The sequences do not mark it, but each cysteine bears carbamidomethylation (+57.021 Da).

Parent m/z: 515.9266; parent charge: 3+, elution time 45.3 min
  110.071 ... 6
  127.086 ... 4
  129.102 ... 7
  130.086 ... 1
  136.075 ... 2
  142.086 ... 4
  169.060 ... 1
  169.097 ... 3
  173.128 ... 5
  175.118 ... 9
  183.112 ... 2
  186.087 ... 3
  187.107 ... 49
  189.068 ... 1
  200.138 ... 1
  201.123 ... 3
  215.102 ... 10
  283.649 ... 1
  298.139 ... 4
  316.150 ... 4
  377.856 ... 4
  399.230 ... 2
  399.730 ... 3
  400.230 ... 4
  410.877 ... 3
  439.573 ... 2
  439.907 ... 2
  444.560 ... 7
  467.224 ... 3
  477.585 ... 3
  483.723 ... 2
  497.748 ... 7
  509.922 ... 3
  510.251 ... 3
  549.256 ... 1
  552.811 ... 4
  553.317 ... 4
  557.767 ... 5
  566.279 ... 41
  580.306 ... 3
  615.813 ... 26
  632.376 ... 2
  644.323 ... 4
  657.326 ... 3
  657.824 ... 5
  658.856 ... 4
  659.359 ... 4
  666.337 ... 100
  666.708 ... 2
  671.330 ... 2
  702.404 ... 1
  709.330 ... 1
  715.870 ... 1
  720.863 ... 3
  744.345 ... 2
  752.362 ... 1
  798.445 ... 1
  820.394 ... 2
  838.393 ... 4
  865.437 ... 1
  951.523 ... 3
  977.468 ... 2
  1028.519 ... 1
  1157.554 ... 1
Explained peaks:
y1	175.118
y3	467.224
y4	580.306
y6	838.393
y7^2	497.748
y8^2	566.279
y9^2	615.813
y9^3	410.877
y10^2	666.337
y10^3	444.560
y11^2	715.870
y11^3	477.585
b2	215.102
b3	316.150
y7-NH3	977.468
y8-NH3^2	557.767
y10-H2O^2	657.326
y10-NH3^2	657.824
b3-H2O	298.139
b7-NH3	820.394
a2	187.107
prec-H2O^3	509.922
prec-NH3^3	510.251
internal-VT-CO	173.128
internal-VT-H2O	183.112
internal-VT	201.123
immonium H	110.071
immonium Y	136.075
Top hit: DVTVHREEIYER
P(correct): 0.99
Competing matches: none found
Molecular formula: C66H104N20O23
Theoretical neutral mass: 1544.7583 Da
Bond coverage: 9 of 11
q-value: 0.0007
Neutral mass: 1544.758 Da

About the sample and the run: Recorded for this sample: organism: Loripes orbiculatus with symbionts (Candidatus Thiodiazotropha taylori, Shewanella sp.); material: gill tissue; setting: intertidal seagrass sediment. Enzyme used for proteolysis: trypsin. Tandem mass spectra were obtained on Q Exactive HF by means of HCD fragmentation.